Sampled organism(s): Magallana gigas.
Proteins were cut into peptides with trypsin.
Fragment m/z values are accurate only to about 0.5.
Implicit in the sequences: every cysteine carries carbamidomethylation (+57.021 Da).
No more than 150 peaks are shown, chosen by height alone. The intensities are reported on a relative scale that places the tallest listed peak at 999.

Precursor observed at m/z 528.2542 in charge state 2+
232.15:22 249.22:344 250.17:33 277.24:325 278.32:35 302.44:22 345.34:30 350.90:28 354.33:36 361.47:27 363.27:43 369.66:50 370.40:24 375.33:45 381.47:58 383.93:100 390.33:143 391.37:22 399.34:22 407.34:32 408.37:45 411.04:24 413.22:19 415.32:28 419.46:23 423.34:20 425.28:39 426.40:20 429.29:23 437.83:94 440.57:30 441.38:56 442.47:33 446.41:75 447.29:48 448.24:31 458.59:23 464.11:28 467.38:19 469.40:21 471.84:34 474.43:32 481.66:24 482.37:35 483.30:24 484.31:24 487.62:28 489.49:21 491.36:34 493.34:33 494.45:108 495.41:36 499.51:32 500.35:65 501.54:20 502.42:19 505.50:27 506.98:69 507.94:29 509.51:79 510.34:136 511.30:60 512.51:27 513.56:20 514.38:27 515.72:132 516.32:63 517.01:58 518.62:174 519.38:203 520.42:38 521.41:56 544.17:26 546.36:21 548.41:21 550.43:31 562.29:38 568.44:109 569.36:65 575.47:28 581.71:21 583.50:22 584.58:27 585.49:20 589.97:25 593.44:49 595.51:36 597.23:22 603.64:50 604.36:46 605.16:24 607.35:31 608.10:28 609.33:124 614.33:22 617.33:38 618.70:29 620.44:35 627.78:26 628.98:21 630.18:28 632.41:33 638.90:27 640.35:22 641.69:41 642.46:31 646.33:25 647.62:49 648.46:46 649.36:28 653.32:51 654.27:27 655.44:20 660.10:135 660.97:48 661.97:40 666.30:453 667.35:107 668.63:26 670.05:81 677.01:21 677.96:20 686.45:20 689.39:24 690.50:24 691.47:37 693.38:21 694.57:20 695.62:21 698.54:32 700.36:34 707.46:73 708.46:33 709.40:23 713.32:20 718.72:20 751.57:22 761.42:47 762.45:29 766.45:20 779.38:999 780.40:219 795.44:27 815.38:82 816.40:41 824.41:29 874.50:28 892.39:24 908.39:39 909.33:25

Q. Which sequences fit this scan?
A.
1) YLLGDMMGR, 0.99

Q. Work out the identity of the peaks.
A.
| m/z | ion |
|---|---|
| 363.27 | y_3 |
| 494.45 | y_4 |
| 609.33 | y_5 |
| 666.30 | y_6 |
| 779.38 | y_7 |
| 277.24 | b_2 |
| 390.33 | b_3 |
| 693.38 | b_6 |
| 824.41 | b_7 |
| 437.83 | y_8-18^2 |
| 429.29 | b_4-18 |
| 249.22 | a_2 |
| 519.38 | prec-18^2 |
| 391.37 | b_3 M+1 |
| 495.41 | y_4 M+1 |
| 667.35 | y_6 M+1 |
| 780.40 | y_7 M+1 |